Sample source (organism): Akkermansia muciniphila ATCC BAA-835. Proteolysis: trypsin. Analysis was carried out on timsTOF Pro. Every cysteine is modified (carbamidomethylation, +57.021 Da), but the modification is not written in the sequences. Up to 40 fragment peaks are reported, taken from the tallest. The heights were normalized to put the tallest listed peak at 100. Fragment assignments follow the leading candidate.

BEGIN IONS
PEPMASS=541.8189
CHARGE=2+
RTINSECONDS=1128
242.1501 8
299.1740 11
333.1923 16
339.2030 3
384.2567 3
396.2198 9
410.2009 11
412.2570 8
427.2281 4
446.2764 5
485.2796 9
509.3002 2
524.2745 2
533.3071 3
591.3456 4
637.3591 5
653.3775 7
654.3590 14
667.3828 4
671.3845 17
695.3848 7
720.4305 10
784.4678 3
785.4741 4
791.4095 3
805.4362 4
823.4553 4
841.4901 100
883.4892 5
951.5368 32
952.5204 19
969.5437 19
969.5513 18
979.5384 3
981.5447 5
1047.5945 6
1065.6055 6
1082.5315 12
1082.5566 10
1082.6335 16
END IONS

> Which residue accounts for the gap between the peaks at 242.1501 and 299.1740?
Subtraction gives 57.0239, which matches the residue mass of glycine (G) (57.0215).

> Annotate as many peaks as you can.
- 333.19: y2 +WK
- 446.28: y3 +L
- 671.38: y5 +QP
- 784.47: y6 +I
- 841.49: y7 +G
- 969.55: y8 +Q
- 485.28: y8 2+
- 242.15: b2 +IQ
- 299.17: b3 +G
- 412.26: b4 +I
- 637.36: b6 +QP
- 654.36: y5-NH3
- 952.52: y8-NH3
- 533.31: prec-NH3 2+
- 1082.63: prec
- 339.20: int. IQP
- 427.23: int. QGIQ

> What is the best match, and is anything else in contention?
IQGIQPLWK 99%